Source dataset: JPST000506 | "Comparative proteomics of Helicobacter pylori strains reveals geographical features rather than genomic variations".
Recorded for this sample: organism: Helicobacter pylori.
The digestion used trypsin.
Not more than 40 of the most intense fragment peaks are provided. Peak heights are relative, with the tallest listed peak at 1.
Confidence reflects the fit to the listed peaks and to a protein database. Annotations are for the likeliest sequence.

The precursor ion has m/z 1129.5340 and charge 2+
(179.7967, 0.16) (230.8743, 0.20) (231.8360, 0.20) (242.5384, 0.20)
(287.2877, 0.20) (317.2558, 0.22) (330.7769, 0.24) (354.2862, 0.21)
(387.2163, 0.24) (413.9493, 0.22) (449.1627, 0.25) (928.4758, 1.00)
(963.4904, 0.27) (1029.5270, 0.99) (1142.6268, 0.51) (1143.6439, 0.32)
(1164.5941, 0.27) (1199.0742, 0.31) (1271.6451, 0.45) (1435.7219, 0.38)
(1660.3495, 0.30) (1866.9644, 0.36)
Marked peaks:
y(8) 928.4758
y(9) 1029.5270
y(10) 1142.6268
y(11) 1271.6451
Shortlist:
#1 EVADFDFYEITSPNQVVER, low
Measured neutral mass: 2257.053 Da